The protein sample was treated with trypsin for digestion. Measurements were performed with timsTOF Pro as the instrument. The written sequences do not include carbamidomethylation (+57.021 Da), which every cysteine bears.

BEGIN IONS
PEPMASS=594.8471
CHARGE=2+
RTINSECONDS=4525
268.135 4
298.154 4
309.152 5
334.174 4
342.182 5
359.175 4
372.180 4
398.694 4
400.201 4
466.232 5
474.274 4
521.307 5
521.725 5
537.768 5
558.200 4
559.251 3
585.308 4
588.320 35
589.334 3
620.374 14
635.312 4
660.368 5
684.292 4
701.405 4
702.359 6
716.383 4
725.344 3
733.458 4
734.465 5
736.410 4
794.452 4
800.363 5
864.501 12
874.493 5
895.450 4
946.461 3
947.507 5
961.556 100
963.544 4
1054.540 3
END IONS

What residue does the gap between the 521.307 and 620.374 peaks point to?
It works out to 99.067, which fits valine (V) (residue mass 99.068).

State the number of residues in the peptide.
Its length is 10 residues.

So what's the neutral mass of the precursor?
By the relation M = (m/z − 1.00728) × 2, M is 1187.680 Da.

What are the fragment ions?
521.31 = y4; 620.37 = y5; 733.46 = y6; 864.50 = y7; 961.56 = y8; 342.18 = int. IPM; 588.32 = int. PMIVF; 701.41 = int. PMIVFI

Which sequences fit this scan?
- NIPMIVFINK (near certain)

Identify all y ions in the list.
y4, y5, y6, y7 and y8.